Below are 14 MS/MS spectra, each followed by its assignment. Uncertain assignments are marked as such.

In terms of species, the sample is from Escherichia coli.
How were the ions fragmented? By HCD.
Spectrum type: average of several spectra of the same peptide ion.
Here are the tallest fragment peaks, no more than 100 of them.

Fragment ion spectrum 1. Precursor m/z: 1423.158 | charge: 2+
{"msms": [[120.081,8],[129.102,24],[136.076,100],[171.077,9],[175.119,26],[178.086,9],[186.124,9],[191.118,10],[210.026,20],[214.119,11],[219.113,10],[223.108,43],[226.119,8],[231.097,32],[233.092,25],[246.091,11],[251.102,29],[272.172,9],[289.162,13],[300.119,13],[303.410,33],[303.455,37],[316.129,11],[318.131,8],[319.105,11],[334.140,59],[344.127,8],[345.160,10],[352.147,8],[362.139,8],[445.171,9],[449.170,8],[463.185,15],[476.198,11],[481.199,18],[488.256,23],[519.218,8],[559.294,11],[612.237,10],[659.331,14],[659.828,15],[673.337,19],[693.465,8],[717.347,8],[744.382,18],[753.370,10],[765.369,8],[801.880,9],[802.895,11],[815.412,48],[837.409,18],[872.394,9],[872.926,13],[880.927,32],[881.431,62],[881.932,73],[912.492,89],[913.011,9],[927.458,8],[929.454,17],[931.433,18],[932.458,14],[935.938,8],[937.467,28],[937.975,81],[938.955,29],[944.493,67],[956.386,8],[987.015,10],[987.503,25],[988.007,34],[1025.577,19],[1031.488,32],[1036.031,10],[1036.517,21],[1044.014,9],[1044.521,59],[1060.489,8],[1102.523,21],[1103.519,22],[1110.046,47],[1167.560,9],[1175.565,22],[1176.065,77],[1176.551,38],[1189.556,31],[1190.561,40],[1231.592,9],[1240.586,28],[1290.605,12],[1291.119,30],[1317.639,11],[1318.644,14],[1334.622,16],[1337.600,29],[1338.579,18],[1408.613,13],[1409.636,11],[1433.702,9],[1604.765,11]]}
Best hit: YSTEMM[Oxidation]NVISAGLDKSATDAANAAQNR - 90%; YSTEM[Oxidation]MNVISAGLDKSATDAANAAQNR - 10%
Species: Escherichia coli
Assignments, taking the likeliest candidate: 175.119 = y1, 289.162 = y2, 488.256 = y4, 559.294 = y5, 673.337 = y6, 744.382 = y7, 815.412 = y8, 1031.488 = y10, 1102.523 = y11, 1189.556 = y12, 1317.639 = y13, 659.331 = y13++, 801.880 = y16++, 837.409 = y17++, 880.927 = y18++, 937.467 = y19++, 987.015 = y20++, 1044.014 = y21++, 251.102 = b2, 352.147 = b3, 481.199 = b4, 612.237 = b5, 872.394 = b16++, 233.092 = b2-H2O, 334.140 = b3-H2O, 463.185 = b4-H2O, 223.108 = a2, 300.119 = STE-H2O internal, 318.131 = STE internal, 344.127 = TEM-H2O internal, 362.139 = TEM internal, 449.170 = STEM internal, 136.076 = imm(Y), 659.828 = y13++ isotope, 881.431 = y18++ isotope, 881.932 = y18++ 2nd isotope, 1103.519 = y11 isotope, 1190.561 = y12 isotope, 1318.644 = y13 isotope

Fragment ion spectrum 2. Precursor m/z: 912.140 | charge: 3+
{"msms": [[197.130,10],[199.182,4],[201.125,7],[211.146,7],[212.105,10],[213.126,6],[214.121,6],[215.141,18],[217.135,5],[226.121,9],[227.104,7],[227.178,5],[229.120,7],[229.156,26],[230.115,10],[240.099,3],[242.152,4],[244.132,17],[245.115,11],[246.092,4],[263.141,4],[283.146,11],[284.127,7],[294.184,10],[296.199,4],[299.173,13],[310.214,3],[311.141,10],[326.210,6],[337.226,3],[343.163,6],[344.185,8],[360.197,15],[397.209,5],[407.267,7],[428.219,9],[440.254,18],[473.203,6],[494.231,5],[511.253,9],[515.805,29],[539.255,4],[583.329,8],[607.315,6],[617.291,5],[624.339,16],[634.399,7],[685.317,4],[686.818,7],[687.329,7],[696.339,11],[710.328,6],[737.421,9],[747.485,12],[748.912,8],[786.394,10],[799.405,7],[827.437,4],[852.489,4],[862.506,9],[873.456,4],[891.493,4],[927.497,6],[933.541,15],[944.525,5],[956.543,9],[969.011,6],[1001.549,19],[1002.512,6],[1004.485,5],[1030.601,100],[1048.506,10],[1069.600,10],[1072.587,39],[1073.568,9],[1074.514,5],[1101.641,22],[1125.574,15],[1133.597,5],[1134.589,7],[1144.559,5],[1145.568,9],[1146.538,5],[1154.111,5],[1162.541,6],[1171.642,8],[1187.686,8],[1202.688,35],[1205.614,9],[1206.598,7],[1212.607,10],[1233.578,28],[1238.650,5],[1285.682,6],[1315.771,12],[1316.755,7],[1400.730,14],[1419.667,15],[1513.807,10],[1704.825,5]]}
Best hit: GQLEQEILDNAWLTAPADLNILFK and a sodium ion in place of a proton (+21.982 Da), position not fixed by the fragments - 99%
Species: Escherichia coli
Assignments: 294.184 = y2, 407.267 = y3, 634.399 = y5, 747.485 = y6, 862.506 = y7, 933.541 = y8, 1030.601 = y9, 515.805 = y9++, 1101.641 = y10, 1202.688 = y11, 1315.771 = y12, 969.011 = y17++, 1154.111 = y20++, 299.173 = b3, 428.219 = b4, 685.317 = b6, 1048.506 = b9, 1162.541 = b10, 1233.578 = b11, 1419.667 = b12, 1704.825 = b15, 539.255 = b5-NH3, 284.127 = PAD internal, 343.163 = DLN internal, 397.209 = PADL internal, 511.253 = PADLN internal, 624.339 = PADLNI internal, 1316.755 = y12 isotope

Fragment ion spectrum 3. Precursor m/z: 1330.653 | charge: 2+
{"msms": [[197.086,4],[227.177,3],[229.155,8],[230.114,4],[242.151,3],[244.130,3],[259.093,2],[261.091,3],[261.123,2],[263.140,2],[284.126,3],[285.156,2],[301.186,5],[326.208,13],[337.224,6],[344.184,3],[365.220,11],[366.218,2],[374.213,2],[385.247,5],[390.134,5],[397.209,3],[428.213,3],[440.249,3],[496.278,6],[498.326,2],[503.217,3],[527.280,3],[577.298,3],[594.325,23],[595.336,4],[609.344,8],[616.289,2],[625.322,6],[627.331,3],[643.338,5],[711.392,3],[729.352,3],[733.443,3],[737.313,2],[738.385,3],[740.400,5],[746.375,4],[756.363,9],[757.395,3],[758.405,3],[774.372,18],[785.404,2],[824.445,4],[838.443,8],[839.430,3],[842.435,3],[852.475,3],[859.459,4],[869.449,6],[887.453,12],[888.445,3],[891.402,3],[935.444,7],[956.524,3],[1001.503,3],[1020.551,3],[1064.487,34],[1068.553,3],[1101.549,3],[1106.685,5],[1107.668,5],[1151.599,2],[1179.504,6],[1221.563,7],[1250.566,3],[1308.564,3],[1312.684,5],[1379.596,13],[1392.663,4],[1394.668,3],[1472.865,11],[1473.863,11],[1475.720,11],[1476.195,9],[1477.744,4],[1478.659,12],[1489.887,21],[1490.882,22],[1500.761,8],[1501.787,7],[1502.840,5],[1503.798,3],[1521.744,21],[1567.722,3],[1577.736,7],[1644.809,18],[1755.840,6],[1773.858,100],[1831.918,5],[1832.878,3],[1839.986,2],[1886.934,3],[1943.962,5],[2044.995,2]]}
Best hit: LLMEETGIPVVVAEDPLTC[Glutathione]VAR - 99%
Species: Escherichia coli
Assignments: 1064.487 = y7, 1179.504 = y8, 1308.564 = y9, 1379.596 = y10, 1478.659 = y11, 1577.736 = y12, 1773.858 = y14, 1886.934 = y15, 1943.962 = y16, 2044.995 = y17, 227.177 = b2, 774.372 = b7, 887.453 = b8, 1755.840 = y14-H2O, 935.444 = y15-NH3++, 756.363 = b7-H2O, 869.449 = b8-H2O, 746.375 = a7, 859.459 = a8, 390.134 = MEE internal, 503.217 = LMEE internal, 888.445 = b8 isotope

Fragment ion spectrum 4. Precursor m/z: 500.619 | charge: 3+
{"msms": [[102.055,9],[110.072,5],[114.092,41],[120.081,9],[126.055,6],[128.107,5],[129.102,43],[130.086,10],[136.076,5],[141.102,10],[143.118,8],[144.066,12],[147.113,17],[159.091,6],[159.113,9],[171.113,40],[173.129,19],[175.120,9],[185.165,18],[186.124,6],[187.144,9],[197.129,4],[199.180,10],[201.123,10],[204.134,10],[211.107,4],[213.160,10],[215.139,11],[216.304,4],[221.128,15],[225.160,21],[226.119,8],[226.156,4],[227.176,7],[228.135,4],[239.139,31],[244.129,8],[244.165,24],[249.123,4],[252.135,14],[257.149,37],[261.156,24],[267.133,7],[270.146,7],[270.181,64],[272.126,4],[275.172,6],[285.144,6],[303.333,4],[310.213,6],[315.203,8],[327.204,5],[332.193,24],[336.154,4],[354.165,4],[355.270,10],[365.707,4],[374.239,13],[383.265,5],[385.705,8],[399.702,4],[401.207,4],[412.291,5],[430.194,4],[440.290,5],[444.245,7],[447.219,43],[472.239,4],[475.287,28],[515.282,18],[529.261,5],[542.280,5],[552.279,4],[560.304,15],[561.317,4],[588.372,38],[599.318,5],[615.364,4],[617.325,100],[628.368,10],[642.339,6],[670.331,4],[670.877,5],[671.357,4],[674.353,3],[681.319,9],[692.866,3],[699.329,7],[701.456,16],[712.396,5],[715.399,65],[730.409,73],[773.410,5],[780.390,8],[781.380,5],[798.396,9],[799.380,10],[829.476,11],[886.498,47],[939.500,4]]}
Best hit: VQGK[Carbamyl]DEVILTLNK - 60%; [Carbamyl]-VQGKDEVILTLNK - 30%
Species: Escherichia coli
Assignments, taking the likeliest candidate: 147.113 = y1, 261.156 = y2, 374.239 = y3, 475.287 = y4, 588.372 = y5, 701.456 = y6, 228.135 = b2, 129.102 = y1-H2O, 130.086 = y1-NH3, 244.129 = y2-NH3, 211.107 = b2-NH3, 781.380 = b7-H2O, 102.055 = imm(E)

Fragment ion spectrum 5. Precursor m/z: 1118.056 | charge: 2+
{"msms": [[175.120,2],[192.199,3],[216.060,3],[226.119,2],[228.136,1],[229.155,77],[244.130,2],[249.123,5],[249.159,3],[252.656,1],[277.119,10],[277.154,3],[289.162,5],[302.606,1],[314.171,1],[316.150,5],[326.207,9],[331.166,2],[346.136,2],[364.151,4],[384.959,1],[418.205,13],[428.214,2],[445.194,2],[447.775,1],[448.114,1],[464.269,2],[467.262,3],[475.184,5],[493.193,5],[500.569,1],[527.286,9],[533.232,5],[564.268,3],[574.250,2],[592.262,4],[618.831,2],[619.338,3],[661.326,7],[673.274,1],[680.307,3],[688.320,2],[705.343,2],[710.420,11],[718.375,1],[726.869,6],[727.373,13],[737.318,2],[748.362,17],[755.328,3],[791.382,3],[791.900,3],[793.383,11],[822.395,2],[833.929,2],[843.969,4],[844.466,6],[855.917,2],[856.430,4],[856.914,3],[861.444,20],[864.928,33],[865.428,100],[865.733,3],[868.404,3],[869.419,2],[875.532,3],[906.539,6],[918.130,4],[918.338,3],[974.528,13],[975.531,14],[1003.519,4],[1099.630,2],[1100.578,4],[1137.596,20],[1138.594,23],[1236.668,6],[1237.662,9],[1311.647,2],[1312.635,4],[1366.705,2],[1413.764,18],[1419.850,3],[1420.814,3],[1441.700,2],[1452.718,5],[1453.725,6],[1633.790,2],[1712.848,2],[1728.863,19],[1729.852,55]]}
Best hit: [Carbamyl]-PHTKFESEVYILSKDEGGR - 90%; PHTK[Carbamyl]FESEVYILSKDEGGR - 10%
Assignments, taking the likeliest candidate: 175.120 = y1, 289.162 = y3, 418.205 = y4, 533.232 = y5, 661.326 = y6, 748.362 = y7, 861.444 = y8, 974.528 = y9, 1137.596 = y10, 1236.668 = y11, 618.831 = y11++, 1452.718 = y13, 726.869 = y13++, 791.382 = y14++, 1728.863 = y15, 864.928 = y15++, 855.917 = y15-H2O++, 316.150 = SEV internal, 331.166 = SKD internal, 346.136 = FES-H2O internal, 364.151 = FES internal, 445.194 = ESEV internal, 493.193 = FESE internal, 856.430 = y15-H2O++ isotope, 975.531 = y9 isotope, 1138.594 = y10 isotope, 1237.662 = y11 isotope, 1453.725 = y13 isotope

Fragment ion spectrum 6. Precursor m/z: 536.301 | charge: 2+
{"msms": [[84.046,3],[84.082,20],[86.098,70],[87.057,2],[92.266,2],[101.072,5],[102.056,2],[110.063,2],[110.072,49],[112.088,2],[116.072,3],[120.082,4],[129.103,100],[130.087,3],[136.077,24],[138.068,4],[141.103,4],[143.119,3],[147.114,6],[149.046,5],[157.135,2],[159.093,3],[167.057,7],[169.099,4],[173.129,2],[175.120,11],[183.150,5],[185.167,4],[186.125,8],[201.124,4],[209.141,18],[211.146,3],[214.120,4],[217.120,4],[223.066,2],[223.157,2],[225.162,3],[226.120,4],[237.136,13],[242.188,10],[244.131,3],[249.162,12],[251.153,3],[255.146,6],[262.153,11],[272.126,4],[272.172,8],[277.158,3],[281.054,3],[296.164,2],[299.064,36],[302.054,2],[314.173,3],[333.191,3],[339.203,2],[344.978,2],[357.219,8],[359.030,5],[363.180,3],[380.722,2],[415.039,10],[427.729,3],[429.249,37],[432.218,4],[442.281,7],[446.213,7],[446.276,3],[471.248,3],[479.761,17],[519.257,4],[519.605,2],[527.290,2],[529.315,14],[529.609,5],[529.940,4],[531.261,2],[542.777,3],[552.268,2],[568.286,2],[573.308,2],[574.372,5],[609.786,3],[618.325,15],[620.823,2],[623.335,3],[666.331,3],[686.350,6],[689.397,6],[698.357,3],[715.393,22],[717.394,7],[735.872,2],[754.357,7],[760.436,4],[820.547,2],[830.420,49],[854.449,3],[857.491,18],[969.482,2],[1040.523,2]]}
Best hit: LKDWSGIPR - 99%
Species: Escherichia coli
Assignments: 175.120 = y1, 272.172 = y2, 442.281 = y4, 529.315 = y5, 715.393 = y6, 830.420 = y7, 479.761 = y8++, 242.188 = b2, 357.219 = b3, 255.146 = y2-NH3, 698.357 = y6-NH3, 471.248 = y8-NH3++, 225.162 = b2-NH3, 339.203 = b3-H2O, 84.082 = imm(K-NH3), 86.098 = imm(L/I), 112.088 = imm(R-NH3), 159.093 = imm(W)

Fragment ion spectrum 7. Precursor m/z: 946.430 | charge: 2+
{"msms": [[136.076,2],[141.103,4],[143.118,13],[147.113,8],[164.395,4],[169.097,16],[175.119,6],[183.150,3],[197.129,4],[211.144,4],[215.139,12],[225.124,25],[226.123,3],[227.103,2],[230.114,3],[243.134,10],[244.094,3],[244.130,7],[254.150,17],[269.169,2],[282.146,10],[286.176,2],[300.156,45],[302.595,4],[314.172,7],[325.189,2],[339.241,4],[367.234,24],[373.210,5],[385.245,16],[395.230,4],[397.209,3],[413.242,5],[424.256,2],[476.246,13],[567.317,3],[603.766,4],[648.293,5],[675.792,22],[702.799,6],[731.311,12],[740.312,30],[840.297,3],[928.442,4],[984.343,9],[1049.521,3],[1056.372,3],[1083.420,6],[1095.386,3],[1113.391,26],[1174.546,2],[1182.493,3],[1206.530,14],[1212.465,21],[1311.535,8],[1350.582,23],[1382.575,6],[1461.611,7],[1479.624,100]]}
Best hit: ELGIPAVVGC[Glutathione]GDATER - 99%
Species: Escherichia coli
Assignments: 175.119 = y1, 476.246 = y4, 648.293 = y6, 1056.372 = y7, 1113.391 = y8, 1212.465 = y9, 1311.535 = y10, 1382.575 = y11, 1479.624 = y12, 740.312 = y12++, 243.134 = b2, 300.156 = b3, 413.242 = b4, 1095.386 = y8-H2O, 1461.611 = y12-H2O, 731.311 = y12-H2O++, 225.124 = b2-H2O, 282.146 = b3-H2O, 395.230 = b4-H2O, 215.139 = a2, 385.245 = a4, 141.103 = PA-CO internal, 169.097 = PA internal, 183.150 = IP-CO internal, 211.144 = IP internal, 244.094 = GDA internal, 367.234 = PAVV internal, 424.256 = PAVVG internal, 226.123 = b2-H2O isotope

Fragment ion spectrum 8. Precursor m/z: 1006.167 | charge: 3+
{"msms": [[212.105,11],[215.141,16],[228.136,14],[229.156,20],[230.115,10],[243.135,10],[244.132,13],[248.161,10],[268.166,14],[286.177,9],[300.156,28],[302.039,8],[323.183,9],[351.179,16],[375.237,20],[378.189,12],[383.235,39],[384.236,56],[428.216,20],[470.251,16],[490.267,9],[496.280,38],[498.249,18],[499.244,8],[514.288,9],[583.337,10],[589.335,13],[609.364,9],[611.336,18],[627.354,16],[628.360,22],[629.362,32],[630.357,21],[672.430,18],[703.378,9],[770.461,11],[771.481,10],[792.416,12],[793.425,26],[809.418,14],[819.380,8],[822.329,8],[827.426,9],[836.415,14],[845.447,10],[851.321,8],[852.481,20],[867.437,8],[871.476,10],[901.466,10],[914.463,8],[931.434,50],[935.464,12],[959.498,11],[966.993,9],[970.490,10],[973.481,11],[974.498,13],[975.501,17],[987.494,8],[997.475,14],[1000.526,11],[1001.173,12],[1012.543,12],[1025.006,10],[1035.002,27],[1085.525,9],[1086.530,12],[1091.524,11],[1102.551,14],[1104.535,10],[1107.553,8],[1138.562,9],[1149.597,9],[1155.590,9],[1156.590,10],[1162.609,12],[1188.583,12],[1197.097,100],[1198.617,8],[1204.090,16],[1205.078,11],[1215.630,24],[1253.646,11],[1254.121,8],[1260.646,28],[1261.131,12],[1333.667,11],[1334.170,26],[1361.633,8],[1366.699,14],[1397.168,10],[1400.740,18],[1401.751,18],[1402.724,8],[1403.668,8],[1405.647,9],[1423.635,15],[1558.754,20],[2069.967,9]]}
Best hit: GGVHFLMEVDMDTALGKLQEQNIDSLR - 90%
Species: Escherichia coli
Assignments: 375.237 = y3, 490.267 = y4, 845.447 = y7, 974.498 = y8, 1102.551 = y9, 1215.630 = y10, 1400.740 = y12, 1333.667 = y23++, 351.179 = b4, 498.249 = b5, 611.336 = b6, 970.490 = b9, 1085.525 = b10, 1086.530 = b20++, 827.426 = y7-H2O, 1198.617 = y10-NH3, 323.183 = a4, 470.251 = a5, 583.337 = a6, 499.244 = b5 isotope, 1334.170 = y23++ isotope, 1401.751 = y12 isotope

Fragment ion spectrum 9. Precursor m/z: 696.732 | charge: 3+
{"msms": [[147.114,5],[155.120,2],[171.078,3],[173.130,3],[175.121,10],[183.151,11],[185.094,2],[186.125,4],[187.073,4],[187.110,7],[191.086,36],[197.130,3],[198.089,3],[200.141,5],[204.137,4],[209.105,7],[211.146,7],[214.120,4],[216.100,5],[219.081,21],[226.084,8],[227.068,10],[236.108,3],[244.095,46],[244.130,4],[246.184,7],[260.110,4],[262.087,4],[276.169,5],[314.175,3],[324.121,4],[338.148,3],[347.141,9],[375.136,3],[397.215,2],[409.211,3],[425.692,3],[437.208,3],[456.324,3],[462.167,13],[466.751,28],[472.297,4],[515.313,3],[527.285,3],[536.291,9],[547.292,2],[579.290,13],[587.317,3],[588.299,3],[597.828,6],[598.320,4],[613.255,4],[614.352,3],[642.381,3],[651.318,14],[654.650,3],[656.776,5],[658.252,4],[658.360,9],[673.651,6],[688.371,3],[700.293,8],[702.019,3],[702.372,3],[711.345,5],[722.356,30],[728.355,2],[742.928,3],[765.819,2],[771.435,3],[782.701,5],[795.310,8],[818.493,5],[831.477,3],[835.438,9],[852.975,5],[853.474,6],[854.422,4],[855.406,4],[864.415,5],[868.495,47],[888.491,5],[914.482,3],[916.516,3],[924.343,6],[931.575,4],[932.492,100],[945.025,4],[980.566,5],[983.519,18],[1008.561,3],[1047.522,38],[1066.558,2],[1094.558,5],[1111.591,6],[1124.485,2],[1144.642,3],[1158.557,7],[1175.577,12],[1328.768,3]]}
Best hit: KAIAGYGVALDLTLRDVQGK - 90%
Species: Escherichia coli
Assignments: 147.114 = y1, 204.137 = y2, 916.516 = y8, 515.313 = y9++, 1144.642 = y10, 1328.768 = y12, 742.928 = y14++, 852.975 = y16++, 888.491 = y17++, 945.025 = y18++, 980.566 = y19++, 200.141 = b2, 831.477 = b9, 186.125 = y2-H2O, 187.110 = y2-NH3, 587.317 = b6-NH3, 853.474 = y16++ isotope

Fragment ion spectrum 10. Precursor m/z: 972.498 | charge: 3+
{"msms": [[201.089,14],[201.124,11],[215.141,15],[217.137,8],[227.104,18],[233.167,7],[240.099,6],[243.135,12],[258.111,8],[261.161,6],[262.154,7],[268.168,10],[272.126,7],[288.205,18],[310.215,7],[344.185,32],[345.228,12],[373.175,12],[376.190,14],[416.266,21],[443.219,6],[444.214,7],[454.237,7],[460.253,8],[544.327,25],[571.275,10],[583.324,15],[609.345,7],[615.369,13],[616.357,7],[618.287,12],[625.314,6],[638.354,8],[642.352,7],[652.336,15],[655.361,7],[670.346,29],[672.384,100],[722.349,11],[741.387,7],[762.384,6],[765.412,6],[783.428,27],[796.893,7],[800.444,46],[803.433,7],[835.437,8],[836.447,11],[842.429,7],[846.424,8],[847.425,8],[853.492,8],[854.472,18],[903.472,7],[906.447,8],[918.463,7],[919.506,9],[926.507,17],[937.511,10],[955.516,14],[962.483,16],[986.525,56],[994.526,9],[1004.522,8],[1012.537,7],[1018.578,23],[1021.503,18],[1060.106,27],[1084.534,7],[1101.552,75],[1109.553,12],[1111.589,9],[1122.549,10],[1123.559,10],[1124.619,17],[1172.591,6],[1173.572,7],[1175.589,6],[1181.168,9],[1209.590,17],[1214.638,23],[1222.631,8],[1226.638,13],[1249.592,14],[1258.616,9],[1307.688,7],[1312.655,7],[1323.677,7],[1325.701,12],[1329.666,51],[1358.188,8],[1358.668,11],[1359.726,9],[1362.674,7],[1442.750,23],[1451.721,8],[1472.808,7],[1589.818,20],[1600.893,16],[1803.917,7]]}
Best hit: EAIEQVLATGVDVF[Deamidated]LDIDWQGAQQIR - 99%
Species: Escherichia coli
Assignments: 288.205 = y2, 416.266 = y3, 544.327 = y4, 615.369 = y5, 672.384 = y6, 800.444 = y7, 986.525 = y8, 1101.552 = y9, 1214.638 = y10, 1329.666 = y11, 1442.750 = y12, 201.089 = b2, 443.219 = b4, 571.275 = b5, 670.346 = b6, 783.428 = b7, 854.472 = b8, 955.516 = b9, 1012.537 = b10, 1226.638 = b12, 1325.701 = b13, 655.361 = y6-NH3, 1084.534 = y9-NH3, 652.336 = b6-H2O, 765.412 = b7-H2O, 937.511 = b9-H2O, 994.526 = b10-H2O, 1307.688 = b13-H2O, 642.352 = a6, 215.141 = IE-CO internal, 240.099 = EQ-H2O internal, 243.135 = IE internal, 258.111 = EQ internal, 272.126 = GVD internal, 373.175 = TGVD internal

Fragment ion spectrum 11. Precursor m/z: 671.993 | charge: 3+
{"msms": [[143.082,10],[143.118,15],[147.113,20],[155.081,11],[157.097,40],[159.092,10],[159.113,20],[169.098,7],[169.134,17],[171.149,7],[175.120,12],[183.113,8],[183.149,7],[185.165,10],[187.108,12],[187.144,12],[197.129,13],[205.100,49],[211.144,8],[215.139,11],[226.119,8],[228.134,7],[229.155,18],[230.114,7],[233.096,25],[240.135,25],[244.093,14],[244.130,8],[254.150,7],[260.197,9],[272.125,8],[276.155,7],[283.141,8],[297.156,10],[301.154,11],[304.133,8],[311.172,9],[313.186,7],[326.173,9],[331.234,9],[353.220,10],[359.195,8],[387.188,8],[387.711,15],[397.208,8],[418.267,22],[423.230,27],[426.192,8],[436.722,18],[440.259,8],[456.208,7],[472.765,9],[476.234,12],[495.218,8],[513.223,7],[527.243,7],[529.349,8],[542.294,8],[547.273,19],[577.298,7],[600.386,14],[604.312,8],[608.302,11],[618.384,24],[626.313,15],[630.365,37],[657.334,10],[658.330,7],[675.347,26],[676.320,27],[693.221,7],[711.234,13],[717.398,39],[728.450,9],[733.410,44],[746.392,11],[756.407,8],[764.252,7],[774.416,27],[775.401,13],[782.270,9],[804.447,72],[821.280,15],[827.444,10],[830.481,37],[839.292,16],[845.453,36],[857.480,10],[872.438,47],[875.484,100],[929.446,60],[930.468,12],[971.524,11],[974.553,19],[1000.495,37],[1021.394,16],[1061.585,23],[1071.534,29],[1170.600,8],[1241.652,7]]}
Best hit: TM[Oxidation]AC[Cysteinyl]GIAGLSVAADSLSAIK - 99%
Species: Escherichia coli
Assignments: 147.113 = y1, 260.197 = y2, 331.234 = y3, 418.267 = y4, 618.384 = y6, 733.410 = y7, 804.447 = y8, 875.484 = y9, 974.553 = y10, 1061.585 = y11, 857.480 = y9-H2O, 359.195 = SLSA internal, 387.188 = ADSL internal

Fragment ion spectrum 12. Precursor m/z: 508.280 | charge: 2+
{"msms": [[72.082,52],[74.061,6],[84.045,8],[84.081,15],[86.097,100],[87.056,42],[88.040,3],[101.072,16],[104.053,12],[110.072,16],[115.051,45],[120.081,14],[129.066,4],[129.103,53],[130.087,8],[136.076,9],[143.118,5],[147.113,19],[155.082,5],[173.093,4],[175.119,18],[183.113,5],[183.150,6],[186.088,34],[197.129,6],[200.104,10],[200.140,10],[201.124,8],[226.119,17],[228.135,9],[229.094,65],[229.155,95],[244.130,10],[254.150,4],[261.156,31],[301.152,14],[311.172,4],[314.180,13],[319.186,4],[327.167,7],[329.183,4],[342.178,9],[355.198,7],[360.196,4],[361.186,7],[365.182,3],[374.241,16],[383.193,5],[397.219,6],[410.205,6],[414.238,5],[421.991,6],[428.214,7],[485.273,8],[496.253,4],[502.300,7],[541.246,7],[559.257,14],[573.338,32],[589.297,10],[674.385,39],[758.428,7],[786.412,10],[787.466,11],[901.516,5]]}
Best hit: [Carbamyl]-ANLTAQINK - 99%
Species: Escherichia coli
Assignments: 147.113 = y1, 261.156 = y2, 374.241 = y3, 502.300 = y4, 573.338 = y5, 674.385 = y6, 787.466 = y7, 901.516 = y8, 115.051 = b1, 229.094 = b2, 342.178 = b3, 129.103 = y1-H2O, 130.087 = y1-NH3, 244.130 = y2-NH3, 485.273 = y4-NH3, 329.183 = y6-NH3++, 496.253 = b5-H2O, 87.056 = a1, 314.180 = a3, 155.082 = TA-H2O internal, 173.093 = TA internal, 200.104 = AQ internal, 200.140 = NL-CO internal, 228.135 = NL internal, 301.152 = TAQ internal, 414.238 = LTAQ internal, 74.061 = imm(T), 84.045 = imm(Q-NH3), 84.081 = imm(K-NH3), 86.097 = imm(L/I), 101.072 = imm(Q)

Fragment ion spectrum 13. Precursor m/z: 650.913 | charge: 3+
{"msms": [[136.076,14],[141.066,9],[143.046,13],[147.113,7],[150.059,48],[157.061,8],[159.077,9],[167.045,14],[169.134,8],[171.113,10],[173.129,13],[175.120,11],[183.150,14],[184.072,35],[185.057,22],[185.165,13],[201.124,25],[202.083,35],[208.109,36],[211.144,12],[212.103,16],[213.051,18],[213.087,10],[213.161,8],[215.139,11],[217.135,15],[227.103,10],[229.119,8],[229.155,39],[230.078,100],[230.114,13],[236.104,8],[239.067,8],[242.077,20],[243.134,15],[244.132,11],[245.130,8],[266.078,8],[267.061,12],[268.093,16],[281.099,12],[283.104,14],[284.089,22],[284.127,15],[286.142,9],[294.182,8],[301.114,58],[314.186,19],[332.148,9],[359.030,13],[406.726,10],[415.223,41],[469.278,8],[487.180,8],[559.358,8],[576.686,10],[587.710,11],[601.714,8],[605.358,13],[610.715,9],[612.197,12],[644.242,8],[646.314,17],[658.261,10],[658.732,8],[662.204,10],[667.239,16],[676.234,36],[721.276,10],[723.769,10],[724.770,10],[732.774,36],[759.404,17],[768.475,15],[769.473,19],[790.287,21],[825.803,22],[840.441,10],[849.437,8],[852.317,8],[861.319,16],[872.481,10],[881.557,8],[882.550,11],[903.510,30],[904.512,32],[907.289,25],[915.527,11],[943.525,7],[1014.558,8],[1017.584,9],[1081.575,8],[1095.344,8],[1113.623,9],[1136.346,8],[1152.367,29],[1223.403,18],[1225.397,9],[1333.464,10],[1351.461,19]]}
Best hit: NDAADLGAAGGMGGMGGMGGMM plus a sodium ion in place of a proton (+21.982 Da), site not determined - 90%
Species: Escherichia coli
Assignments: 662.204 = y7, 907.289 = y10, 1095.344 = y12, 1152.367 = y13, 1223.403 = y14, 1351.461 = y16, 230.078 = b2, 301.114 = b3, 487.180 = b5, 213.051 = b2-NH3, 283.104 = b3-H2O, 284.089 = b3-NH3, 202.083 = a2, 286.142 = DLG internal

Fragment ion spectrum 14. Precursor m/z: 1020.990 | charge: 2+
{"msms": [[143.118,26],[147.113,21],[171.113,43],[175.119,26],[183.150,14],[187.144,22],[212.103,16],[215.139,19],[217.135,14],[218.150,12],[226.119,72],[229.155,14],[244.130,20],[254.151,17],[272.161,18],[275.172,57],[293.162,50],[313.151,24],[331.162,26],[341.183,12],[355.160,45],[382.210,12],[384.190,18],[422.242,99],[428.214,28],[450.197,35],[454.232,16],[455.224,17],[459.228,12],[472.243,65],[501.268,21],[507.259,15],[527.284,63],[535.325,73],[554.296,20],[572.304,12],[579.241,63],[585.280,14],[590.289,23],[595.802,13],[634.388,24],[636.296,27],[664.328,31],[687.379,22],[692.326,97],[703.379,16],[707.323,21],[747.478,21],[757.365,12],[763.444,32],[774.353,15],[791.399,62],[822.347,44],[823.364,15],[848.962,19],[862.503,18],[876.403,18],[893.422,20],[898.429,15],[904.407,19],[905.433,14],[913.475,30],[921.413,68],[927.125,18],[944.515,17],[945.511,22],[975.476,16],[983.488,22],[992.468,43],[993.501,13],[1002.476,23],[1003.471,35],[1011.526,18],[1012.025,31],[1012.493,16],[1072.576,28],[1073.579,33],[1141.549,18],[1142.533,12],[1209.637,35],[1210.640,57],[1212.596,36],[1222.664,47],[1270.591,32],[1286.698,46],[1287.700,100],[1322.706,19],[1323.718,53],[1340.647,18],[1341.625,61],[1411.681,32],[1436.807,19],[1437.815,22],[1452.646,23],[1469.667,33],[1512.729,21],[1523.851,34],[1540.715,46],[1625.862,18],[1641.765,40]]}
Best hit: AVTQTAQAC[Glutathione]DLVIFGAK - 99%
Species: Escherichia coli
Assignments: 147.113 = y1, 218.150 = y2, 275.172 = y3, 422.242 = y4, 535.325 = y5, 634.388 = y6, 747.478 = y7, 862.503 = y8, 1270.591 = y9, 1341.625 = y10, 1469.667 = y11, 1540.715 = y12, 1641.765 = y13, 171.113 = b2, 272.161 = b3, 501.268 = b5, 572.304 = b6, 1452.646 = y11-NH3, 876.403 = y14-H2O++, 254.151 = b3-H2O, 382.210 = b4-H2O, 554.296 = b6-H2O, 143.118 = a2, 313.151 = TQT-H2O internal, 331.162 = TQT internal